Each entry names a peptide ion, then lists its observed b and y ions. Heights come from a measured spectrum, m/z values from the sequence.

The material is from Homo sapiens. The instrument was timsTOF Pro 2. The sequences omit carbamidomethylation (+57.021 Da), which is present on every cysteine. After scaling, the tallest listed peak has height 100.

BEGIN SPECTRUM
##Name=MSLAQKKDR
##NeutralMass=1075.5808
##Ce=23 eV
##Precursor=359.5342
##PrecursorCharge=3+
m/z | intensidade | atribuição
290.146 | 23 | y(2)
373.219 | 69 | y(6)^2+
418.241 | 21 | y(3)
429.761 | 100 | y(7)^2+
473.277 | 76 | y(8)^2+
546.336 | 55 | y(4)
674.394 | 32 | y(5)
745.432 | 75 | y(6)
END SPECTRUM

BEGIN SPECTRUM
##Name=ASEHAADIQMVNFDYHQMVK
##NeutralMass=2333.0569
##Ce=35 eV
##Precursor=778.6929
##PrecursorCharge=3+
m/z | intensidade | atribuição
462.215 | 99 | b(9)^2+
496.215 | 46 | b(5)
505.280 | 47 | y(4)
527.735 | 97 | b(10)^2+
567.252 | 61 | b(6)
642.339 | 56 | y(5)
765.338 | 100 | b(14)^2+
770.358 | 38 | y(12)^2+
805.403 | 37 | y(6)
920.429 | 64 | y(7)
923.422 | 41 | b(9)
955.450 | 74 | y(16)^2+
1023.980 | 67 | y(17)^2+
1067.498 | 9 | y(8)
1094.483 | 11 | b(19)^2+
1181.541 | 10 | y(9)
END SPECTRUM

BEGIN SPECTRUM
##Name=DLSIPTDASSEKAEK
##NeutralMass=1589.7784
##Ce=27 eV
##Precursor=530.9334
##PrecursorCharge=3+
m/z | intensidade | atribuição
229.118 | 18 | b(2)
316.150 | 35 | b(3)
475.287 | 3 | y(4)
482.733 | 25 | y(9)^2+
533.257 | 19 | y(10)^2+
581.783 | 100 | y(11)^2+
604.330 | 11 | y(5)
638.325 | 39 | y(12)^2+
681.841 | 44 | y(13)^2+
691.362 | 10 | y(6)
778.394 | 33 | y(7)
849.431 | 23 | y(8)
964.458 | 20 | y(9)
1065.506 | 7 | y(10)
1162.559 | 15 | y(11)
END SPECTRUM

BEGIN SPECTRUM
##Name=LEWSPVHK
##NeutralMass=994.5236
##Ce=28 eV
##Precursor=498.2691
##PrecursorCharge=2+
m/z | intensidade | atribuição
243.134 | 20 | b(2)
284.172 | 24 | y(2)
383.240 | 12 | y(3)
429.213 | 17 | b(3)
480.293 | 55 | y(4)
516.245 | 10 | b(4)
567.325 | 61 | y(5)
613.298 | 10 | b(5)
712.366 | 18 | b(6)
753.404 | 100 | y(6)
849.425 | 27 | b(7)
882.447 | 33 | y(7)
END SPECTRUM

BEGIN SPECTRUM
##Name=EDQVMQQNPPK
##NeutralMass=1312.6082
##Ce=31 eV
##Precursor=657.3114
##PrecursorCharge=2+
m/z | intensidade | atribuição
244.166 | 33 | y(2)
341.218 | 48 | y(3)
373.135 | 22 | b(3)
455.261 | 26 | y(4)
472.204 | 22 | b(4)
583.320 | 39 | y(5)
603.244 | 21 | b(5)
711.378 | 29 | y(6)
731.303 | 38 | b(6)
842.419 | 100 | y(7)
859.361 | 27 | b(7)
941.487 | 27 | y(8)
973.404 | 18 | b(8)
1069.546 | 5 | y(9)
END SPECTRUM

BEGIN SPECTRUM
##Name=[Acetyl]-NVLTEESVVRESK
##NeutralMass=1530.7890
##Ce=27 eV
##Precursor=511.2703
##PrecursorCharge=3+
m/z | intensidade | atribuição
309.682 | 17 | y(5)^2+
359.216 | 12 | y(6)^2+
585.312 | 9 | b(10)^2+
618.357 | 100 | y(5)
638.841 | 18 | y(11)^2+
717.425 | 36 | y(6)
815.378 | 16 | b(7)
914.447 | 9 | b(8)
END SPECTRUM

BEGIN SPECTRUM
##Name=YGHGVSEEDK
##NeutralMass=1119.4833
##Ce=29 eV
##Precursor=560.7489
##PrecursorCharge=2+
m/z | intensidade | atribuição
358.151 | 70 | b(3)
415.172 | 37 | b(4)
514.241 | 74 | b(5)
607.257 | 76 | y(5)
706.325 | 69 | y(6)
763.347 | 100 | y(7)
859.358 | 64 | b(8)
900.406 | 36 | y(8)
END SPECTRUM

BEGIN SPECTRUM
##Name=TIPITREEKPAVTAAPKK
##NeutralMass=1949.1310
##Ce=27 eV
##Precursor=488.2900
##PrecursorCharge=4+
m/z | intensidade | atribuição
215.139 | 25 | b(2)
222.152 | 18 | y(4)^2+
275.208 | 11 | y(2)
308.195 | 32 | y(6)^2+
312.192 | 12 | b(3)
372.261 | 73 | y(3)
406.237 | 21 | b(7)^2+
441.774 | 99 | y(9)^2+
443.298 | 40 | y(4)
505.821 | 16 | y(10)^2+
514.335 | 57 | y(5)
570.343 | 20 | y(11)^2+
583.332 | 18 | b(10)^2+
615.382 | 100 | y(6)
634.864 | 23 | y(12)^2+
668.385 | 17 | b(12)^2+
682.425 | 2 | b(6)
712.915 | 17 | y(13)^2+
714.451 | 87 | y(7)
718.909 | 7 | b(13)^2+
754.428 | 15 | b(14)^2+
763.438 | 32 | y(14)^2+
785.488 | 55 | y(8)
811.467 | 19 | b(7)
819.981 | 27 | y(15)^2+
838.473 | 7 | b(16)^2+
868.507 | 8 | y(16)^2+
882.541 | 37 | y(9)
1010.636 | 12 | y(10)
1139.678 | 6 | y(11)
END SPECTRUM

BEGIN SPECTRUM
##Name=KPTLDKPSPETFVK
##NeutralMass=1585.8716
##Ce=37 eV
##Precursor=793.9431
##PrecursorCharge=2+
m/z | intensidade | atribuição
226.155 | 98 | b(2)
393.250 | 58 | y(3)
555.314 | 16 | b(5)
683.409 | 74 | b(6)
867.493 | 100 | b(8)
904.477 | 14 | y(8)
1032.572 | 43 | y(9)
1260.683 | 29 | y(11)
END SPECTRUM

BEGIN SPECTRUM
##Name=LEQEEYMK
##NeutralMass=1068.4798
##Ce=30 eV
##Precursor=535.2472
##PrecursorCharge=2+
m/z | intensidade | atribuição
243.134 | 7 | b(2)
278.153 | 27 | y(2)
371.193 | 14 | b(3)
441.217 | 38 | y(3)
500.235 | 8 | b(4)
570.259 | 13 | y(4)
629.278 | 11 | b(5)
699.302 | 54 | y(5)
792.341 | 7 | b(6)
827.360 | 100 | y(6)
956.403 | 26 | y(7)
END SPECTRUM

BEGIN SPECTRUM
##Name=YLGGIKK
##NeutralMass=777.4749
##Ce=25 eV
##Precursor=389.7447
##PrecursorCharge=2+
m/z | intensidade | atribuição
275.208 | 24 | y(2)
277.155 | 24 | b(2)
388.292 | 29 | y(3)
391.198 | 46 | b(4)
502.335 | 100 | y(5)
504.282 | 26 | b(5)
632.377 | 9 | b(6)
END SPECTRUM

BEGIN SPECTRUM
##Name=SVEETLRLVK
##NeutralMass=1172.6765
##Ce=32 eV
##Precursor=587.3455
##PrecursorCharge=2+
m/z | intensidade | atribuição
316.150 | 19 | b(3)
359.265 | 11 | y(3)
445.193 | 9 | b(4)
515.366 | 20 | y(4)
546.241 | 15 | b(5)
628.450 | 40 | y(5)
729.498 | 48 | y(6)
815.426 | 31 | b(7)
858.541 | 63 | y(7)
928.510 | 14 | b(8)
987.583 | 100 | y(8)
1027.578 | 45 | b(9)
1086.652 | 8 | y(9)
END SPECTRUM

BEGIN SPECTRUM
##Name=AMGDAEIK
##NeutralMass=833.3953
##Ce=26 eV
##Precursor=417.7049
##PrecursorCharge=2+
m/z | intensidade | atribuição
260.106 | 8 | b(3)
260.197 | 6 | y(2)
389.239 | 18 | y(3)
446.170 | 3 | b(5)
460.277 | 22 | y(4)
575.213 | 7 | b(6)
575.304 | 21 | y(5)
632.325 | 100 | y(6)
763.365 | 24 | y(7)
END SPECTRUM

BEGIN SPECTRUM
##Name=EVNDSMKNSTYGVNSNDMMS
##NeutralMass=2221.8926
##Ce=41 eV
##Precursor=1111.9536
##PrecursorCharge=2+
m/z | intensidade | atribuição
458.188 | 61 | b(4)
684.233 | 89 | y(6)
798.276 | 68 | y(7)
804.356 | 88 | b(7)
897.344 | 68 | y(8)
954.366 | 86 | y(9)
1005.431 | 71 | b(9)
1106.478 | 74 | b(10)
1117.429 | 39 | y(10)
1218.477 | 100 | y(11)
1269.542 | 62 | b(11)
1419.552 | 15 | y(13)
1425.631 | 71 | b(13)
1547.646 | 35 | y(14)
END SPECTRUM